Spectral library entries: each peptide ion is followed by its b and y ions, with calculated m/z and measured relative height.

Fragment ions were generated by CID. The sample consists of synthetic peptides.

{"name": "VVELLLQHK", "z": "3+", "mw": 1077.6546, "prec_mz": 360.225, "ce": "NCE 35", "mz": [440.766, 441.271, 490.300, 199.144, 376.245, 525.314, 412.230, 638.398, 284.172, 554.355, 147.113, 263.161, 319.703, 328.187, 751.482, 466.782, 206.619, 667.439, 795.497], "intensity": [100, 62, 52, 22, 7, 5, 3, 2, 2, 2, 2, 2, 2, 1, 1, 1, 1, 1, 1], "ann": ["y(7)++", "b(4)", "y(8)++", "b(2)", "y(6)++", "y(4)", "y(3)", "y(5)", "y(2)", "b(5)", "y(1)", "y(4)++", "y(5)++", "b(3)", "y(6)", "b(8)++", "y(3)++", "b(6)", "b(7)"]}

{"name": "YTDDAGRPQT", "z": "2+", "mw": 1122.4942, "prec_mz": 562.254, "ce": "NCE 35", "mz": [502.725, 779.332, 859.390, 345.177, 629.337, 265.118, 495.172, 744.363, 558.299, 501.278, 380.145, 480.723, 960.438, 1004.443, 623.231, 430.199, 248.124, 876.385, 390.170, 566.209, 315.172, 372.685], "intensity": [100, 96, 94, 73, 39, 33, 29, 25, 14, 13, 9, 8, 8, 4, 4, 2, 2, 1, 1, 1, 1, 1], "ann": ["b(9)++", "b(7)", "y(8)", "y(3)", "y(6)", "b(2)", "b(4)", "y(7)", "y(5)", "y(4)", "b(3)", "y(9)++", "y(9)", "b(9)", "b(6)", "y(8)++", "y(2)", "b(8)", "b(7)++", "b(5)", "y(6)++", "y(7)++"]}

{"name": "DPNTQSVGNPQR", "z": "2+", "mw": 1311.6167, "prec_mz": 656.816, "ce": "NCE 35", "mz": [571.295, 400.230, 757.395, 885.454, 913.401, 742.337, 670.363, 514.273, 556.236, 599.302, 986.501, 428.178, 643.268, 799.358, 550.776, 493.754, 1138.512, 327.130, 1100.544, 213.087, 303.178, 1010.454, 443.230, 379.201], "intensity": [100, 82, 61, 35, 34, 27, 25, 25, 23, 21, 19, 18, 12, 12, 10, 5, 5, 3, 3, 3, 2, 1, 1, 1], "ann": ["y(5)", "y(3)", "y(7)", "y(8)", "b(9)", "b(7)", "y(6)", "y(4)", "b(5)", "y(11)++", "y(9)", "b(4)", "b(6)", "b(8)", "y(10)++", "y(9)++", "b(11)", "b(3)", "y(10)", "b(2)", "y(2)", "b(10)", "y(8)++", "y(7)++"]}

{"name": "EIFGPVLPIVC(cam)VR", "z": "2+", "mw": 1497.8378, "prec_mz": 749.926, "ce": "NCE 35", "mz": [743.423, 628.863, 1052.629, 856.507, 1109.650, 526.818, 555.329, 643.345, 434.218, 533.286, 447.224, 1065.634, 1256.718, 372.215, 756.429, 966.566, 243.134, 955.576, 390.202, 1324.733, 646.370, 1225.665, 274.187, 478.292, 853.482, 685.405, 544.277], "intensity": [100, 67, 38, 38, 21, 17, 12, 11, 10, 7, 5, 5, 5, 4, 4, 3, 3, 3, 2, 2, 2, 1, 1, 1, 1, 1, 1], "ann": ["y(6)", "y(11)++", "y(9)", "y(7)", "y(10)", "y(9)++", "y(10)++", "b(6)", "y(3)", "y(4)", "b(4)", "b(10)", "y(11)", "y(6)++", "b(7)", "b(9)", "b(2)", "y(8)", "b(3)", "b(12)", "y(5)", "b(11)", "y(2)", "y(8)++", "b(8)", "y(12)++", "b(5)"]}

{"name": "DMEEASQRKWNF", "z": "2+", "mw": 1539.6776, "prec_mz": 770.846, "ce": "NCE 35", "mz": [688.307, 713.333, 1075.484, 631.285, 965.495, 1036.532, 647.812, 583.291, 750.405, 947.389, 878.463, 1165.575, 518.770, 594.303, 505.160, 376.117, 663.229, 576.197, 466.208, 1261.563, 247.075, 1294.617, 483.251, 280.129, 474.198, 791.288, 538.245, 1375.606], "intensity": [100, 89, 55, 48, 44, 35, 32, 28, 22, 21, 12, 11, 11, 10, 9, 9, 8, 8, 8, 8, 5, 5, 5, 4, 2, 2, 2, 1], "ann": ["b(11)++", "y(11)++", "b(9)", "b(10)++", "y(7)", "y(8)", "y(10)++", "y(9)++", "y(5)", "b(8)", "y(6)", "y(9)", "y(8)++", "y(4)", "b(4)", "b(3)", "b(6)", "b(5)", "y(3)", "b(10)", "b(2)", "y(10)", "y(7)++", "y(2)", "b(8)++", "b(7)", "b(9)++", "b(11)"]}

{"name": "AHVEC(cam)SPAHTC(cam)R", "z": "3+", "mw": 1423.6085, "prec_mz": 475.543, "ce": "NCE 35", "mz": [608.763, 209.103, 559.229, 494.708, 495.217, 308.172, 436.197, 573.256, 741.346, 371.177, 287.132, 437.214, 684.277, 828.378, 644.293, 414.693, 852.367, 988.409, 335.150, 781.330, 677.293, 597.245, 391.169, 545.740, 989.426, 175.119, 426.687, 322.650, 342.642, 299.126, 1117.451, 219.111, 1250.504, 154.589], "intensity": [100, 21, 20, 10, 10, 7, 6, 5, 5, 4, 3, 3, 2, 2, 2, 2, 2, 1, 1, 1, 1, 1, 1, 1, 1, 1, 1, 1, 1, 1, 1, 1, 1, 1], "ann": ["y(10)++", "b(2)", "y(9)++", "y(8)++", "b(9)++", "b(3)", "y(3)", "y(4)", "y(6)", "y(6)++", "y(4)++", "b(4)", "b(6)", "y(7)", "y(5)", "y(7)++", "b(8)", "y(8)", "y(2)", "b(7)", "y(11)++", "b(5)", "b(7)++", "b(10)++", "b(9)", "y(1)", "b(8)++", "y(5)++", "b(6)++", "b(5)++", "y(9)", "b(4)++", "b(11)", "b(3)++"]}

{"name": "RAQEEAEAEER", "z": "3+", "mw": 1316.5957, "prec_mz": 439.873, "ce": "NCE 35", "mz": [433.204, 407.688, 504.241, 343.167, 633.284, 614.289, 352.664, 685.326, 507.728, 307.648, 317.146, 704.321, 304.162, 572.249, 814.369, 252.624, 485.247, 175.119, 356.204, 545.736, 228.146, 417.185, 217.106, 581.255, 243.127, 885.406, 833.364, 443.207, 1014.449], "intensity": [100, 87, 81, 51, 42, 37, 25, 24, 20, 18, 17, 16, 15, 13, 12, 12, 11, 10, 10, 8, 6, 6, 4, 3, 3, 1, 1, 1, 1], "ann": ["y(3)", "b(7)++", "y(4)", "b(6)++", "y(5)", "b(5)", "y(6)++", "b(6)", "b(9)++", "b(5)++", "y(5)++", "y(6)", "y(2)", "b(10)++", "b(7)", "y(4)++", "b(4)", "y(1)", "b(3)", "y(9)++", "b(2)", "y(7)++", "y(3)++", "y(10)++", "b(4)++", "b(8)", "y(7)", "b(8)++", "b(9)"]}